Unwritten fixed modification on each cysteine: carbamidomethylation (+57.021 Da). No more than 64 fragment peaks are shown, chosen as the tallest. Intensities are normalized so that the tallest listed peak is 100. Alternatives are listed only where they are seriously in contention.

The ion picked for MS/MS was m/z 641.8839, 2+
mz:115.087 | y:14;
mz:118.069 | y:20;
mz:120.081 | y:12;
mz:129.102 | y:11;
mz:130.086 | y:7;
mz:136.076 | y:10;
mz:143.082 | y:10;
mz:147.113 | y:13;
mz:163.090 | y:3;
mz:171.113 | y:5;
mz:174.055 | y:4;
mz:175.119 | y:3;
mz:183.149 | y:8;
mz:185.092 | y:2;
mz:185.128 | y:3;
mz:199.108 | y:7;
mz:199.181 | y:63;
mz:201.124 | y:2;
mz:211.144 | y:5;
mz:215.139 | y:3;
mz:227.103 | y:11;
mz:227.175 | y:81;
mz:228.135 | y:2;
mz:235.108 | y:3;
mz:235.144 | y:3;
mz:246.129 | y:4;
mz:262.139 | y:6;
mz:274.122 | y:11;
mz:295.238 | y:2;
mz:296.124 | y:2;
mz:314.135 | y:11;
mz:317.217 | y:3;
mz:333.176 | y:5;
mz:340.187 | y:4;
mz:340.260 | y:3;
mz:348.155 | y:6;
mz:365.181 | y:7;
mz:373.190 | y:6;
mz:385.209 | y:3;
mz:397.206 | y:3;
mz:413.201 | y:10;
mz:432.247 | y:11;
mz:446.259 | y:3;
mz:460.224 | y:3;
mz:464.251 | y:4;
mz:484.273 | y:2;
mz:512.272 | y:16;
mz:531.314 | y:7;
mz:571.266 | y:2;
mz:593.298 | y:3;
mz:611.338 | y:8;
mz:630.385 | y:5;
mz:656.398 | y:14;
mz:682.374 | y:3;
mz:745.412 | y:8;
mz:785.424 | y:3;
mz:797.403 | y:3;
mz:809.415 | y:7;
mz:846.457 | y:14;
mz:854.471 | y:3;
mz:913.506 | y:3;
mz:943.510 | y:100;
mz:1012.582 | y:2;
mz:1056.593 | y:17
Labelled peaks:
y(1): 147.113
y(2): 262.139
y(3): 333.176
y(4): 446.259
y(8): 846.457
y(9): 943.510
y(10): 1056.593
b(2): 227.175
b(3): 340.260
y(1)-H2O: 129.102
y(1)-NH3: 130.086
a(2): 199.181
LP-CO internal: 183.149
PS internal: 185.092
IA internal: 185.128
LP internal: 211.144
LPSD internal: 413.201
PSDVVI internal: 611.338
Plausible peptides:
#1 LLLPSDVVIADK [confident]
Theoretical neutral mass: 1281.7544 Da | Error: -0.9 ppm | Explained intensity: 57% | Backbone bonds with an ion: 7 of 11 | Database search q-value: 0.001 | Source protein: Phosphoglycerate kinase (LOC100831948, I1HI25) | Taxon: Brachypodium distachyon | Neutral mass: 1281.753 Da

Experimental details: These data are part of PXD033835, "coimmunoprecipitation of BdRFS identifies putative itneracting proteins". Material from Brachypodium distachyon was analysed. Recorded for this sample: material: leaf; health: healthy; extract: co-immunoprecipitation eluate, in-gel trypsin digest. The digest was prepared with trypsin. Acquired on Q Exactive HF. The software merged each recognised isotope cluster into one peak at charge 1.